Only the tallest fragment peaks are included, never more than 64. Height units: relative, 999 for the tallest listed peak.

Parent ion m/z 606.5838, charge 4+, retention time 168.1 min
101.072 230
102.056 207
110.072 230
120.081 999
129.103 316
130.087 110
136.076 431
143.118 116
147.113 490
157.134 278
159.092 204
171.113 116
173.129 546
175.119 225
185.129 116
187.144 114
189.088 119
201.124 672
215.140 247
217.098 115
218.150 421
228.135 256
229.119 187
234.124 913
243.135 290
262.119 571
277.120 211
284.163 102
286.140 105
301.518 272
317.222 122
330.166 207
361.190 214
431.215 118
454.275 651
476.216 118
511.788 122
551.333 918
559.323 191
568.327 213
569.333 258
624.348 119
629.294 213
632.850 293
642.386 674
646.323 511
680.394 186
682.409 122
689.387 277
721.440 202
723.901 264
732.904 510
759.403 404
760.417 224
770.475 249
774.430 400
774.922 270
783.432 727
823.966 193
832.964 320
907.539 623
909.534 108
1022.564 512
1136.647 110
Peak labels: 102.056 (immonium E), 110.072 (immonium H), 120.081 (immonium F), 129.103 (y1-H2O+), 130.087 (y1-NH3+), 143.118 (internal IG-CO), 147.113 (y1+), 171.113 (internal IG), 189.088 (internal TS), 201.124 (y2-NH3+), 215.140 (internal IE-CO), 218.150 (y2+), 229.119 (internal DI), 234.124 (a2+), 243.135 (internal IE), 262.119 (b2+), 286.140 (internal DIG), 317.222 (y3+), 330.166 (internal SIE), 361.190 (b3+), 431.215 (internal TSIE), 454.275 (y8++), 476.216 (b4+), 511.788 (y9++), 559.323 (y10-H2O++), 568.327 (y10++), 629.294 (b6-NH3+), 632.850 (y11++), 642.386 (y6+), 646.323 (b6+), 680.394 (y12-H2O++), 689.387 (y12++), 723.901 (y13-H2O++), 732.904 (y13++), 759.403 (b7+), 770.475 (y7+), 774.430 (y14-H2O++), 774.922 (y14-NH3++), 783.432 (y14++), 823.966 (y15-H2O++), 832.964 (y15++), 907.539 (y8+), 1022.564 (y9+)
Proposed peptides:
1. NFVDIGIVTSIEIN(deam)HKPVEVAK: 0.99
Modified residues: deamidation on N14
Elemental formula: C110H179N27O34
Cleavages seen: 17 of 21
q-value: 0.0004
Species: Gallus gallus
Observed mass: 2422.306 Da

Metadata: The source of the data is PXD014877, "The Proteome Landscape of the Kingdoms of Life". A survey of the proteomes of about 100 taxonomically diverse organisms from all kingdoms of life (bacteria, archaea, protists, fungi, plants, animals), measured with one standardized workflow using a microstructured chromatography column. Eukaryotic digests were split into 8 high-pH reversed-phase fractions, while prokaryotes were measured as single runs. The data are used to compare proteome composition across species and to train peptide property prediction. Recorded for this sample: organism: Gallus gallus; fraction: high-pH fraction 7. Proteolysis was carried out with trypsin. The measurements used Q Exactive as the mass spectrometer and HCD for fragmentation.